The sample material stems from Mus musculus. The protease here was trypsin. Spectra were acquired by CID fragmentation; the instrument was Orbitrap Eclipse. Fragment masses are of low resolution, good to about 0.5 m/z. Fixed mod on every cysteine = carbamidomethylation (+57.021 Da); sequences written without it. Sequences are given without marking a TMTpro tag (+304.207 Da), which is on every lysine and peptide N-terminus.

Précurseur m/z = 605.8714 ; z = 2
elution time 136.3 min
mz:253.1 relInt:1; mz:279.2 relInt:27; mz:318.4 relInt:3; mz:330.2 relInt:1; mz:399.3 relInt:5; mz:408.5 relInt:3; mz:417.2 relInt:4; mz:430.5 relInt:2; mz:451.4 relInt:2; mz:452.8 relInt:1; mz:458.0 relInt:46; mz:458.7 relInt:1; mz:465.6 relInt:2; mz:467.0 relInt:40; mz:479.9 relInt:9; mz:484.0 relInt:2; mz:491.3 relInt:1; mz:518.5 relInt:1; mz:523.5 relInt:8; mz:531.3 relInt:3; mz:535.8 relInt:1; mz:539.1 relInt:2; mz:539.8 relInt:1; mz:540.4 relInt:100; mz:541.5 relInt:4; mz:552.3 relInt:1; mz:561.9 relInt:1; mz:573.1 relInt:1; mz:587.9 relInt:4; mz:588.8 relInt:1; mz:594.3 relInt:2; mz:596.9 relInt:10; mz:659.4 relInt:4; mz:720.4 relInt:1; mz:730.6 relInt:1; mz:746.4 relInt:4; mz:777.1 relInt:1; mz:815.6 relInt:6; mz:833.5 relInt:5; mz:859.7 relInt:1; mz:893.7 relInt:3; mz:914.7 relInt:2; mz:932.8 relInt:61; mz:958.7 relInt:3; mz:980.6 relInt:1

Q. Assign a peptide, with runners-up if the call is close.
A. ALGISSVFL
Confidence in the match: almost certain

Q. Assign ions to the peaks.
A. 279.2 [y2], 596.9 [p-H2O²⁺], 659.4 [b4], 746.4 [b5], 815.6 [b6-H2O], 833.5 [b6], 914.7 [b7-H2O], 932.8 [b7]